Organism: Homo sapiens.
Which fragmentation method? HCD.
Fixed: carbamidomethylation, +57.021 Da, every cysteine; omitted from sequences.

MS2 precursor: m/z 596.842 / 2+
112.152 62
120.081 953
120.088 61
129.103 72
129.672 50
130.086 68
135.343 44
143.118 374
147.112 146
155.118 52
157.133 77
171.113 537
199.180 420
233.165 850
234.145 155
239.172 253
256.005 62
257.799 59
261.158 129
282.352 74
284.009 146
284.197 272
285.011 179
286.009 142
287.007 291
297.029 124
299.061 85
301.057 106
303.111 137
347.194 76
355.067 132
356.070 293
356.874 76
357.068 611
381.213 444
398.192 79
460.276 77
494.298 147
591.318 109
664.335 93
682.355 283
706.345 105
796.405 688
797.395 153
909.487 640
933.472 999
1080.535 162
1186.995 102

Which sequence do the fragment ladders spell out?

Precursor at m/z 596.842 and 2+, hence neutral mass 1191.669 Da.

Starting from water plus a proton (19.018), the y series reads from the C-terminus:
y1 147.112: +128.094 = K
y2 234.145: +87.033 = S
y3 381.213: +147.068 = F
y4 494.298: +113.085 = L/I
y6 682.355: +188.057 = a gap that fits G + M (order open)
y7 796.405: +114.050 = N
y8 909.487: +113.082 = L/I
MH+ minus the last y ion: 283.19 = a gap that this step does not resolve

b ions, from the N-terminus, starting at a proton (1.007):
b2 171.113: +170.106 = a gap that fits A + V, or G + L/I (order open)
b3 284.197: +113.084 = L/I

Partial sequence: {170.106}LLN{188.057}LFSK. Read L as L or I.

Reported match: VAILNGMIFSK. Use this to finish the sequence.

- VA: calculated 170.106, observed 170.106
- GM: calculated 188.062, observed 188.057
Calculated mass 1191.669 Da; observed 1191.669 Da.

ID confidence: near certain, 99%
Ions assigned: 120.081 -> immonium F; 129.103 -> y1-18; 130.086 -> y1-17; 143.118 -> a2; 147.112 -> y1; 171.113 -> b2; 233.165 -> internal IF-28; 234.145 -> y2; 261.158 -> internal IF; 284.197 -> b3; 303.111 -> internal NGM; 381.213 -> y3; 494.298 -> y4; 682.355 -> y6; 796.405 -> y7; 909.487 -> y8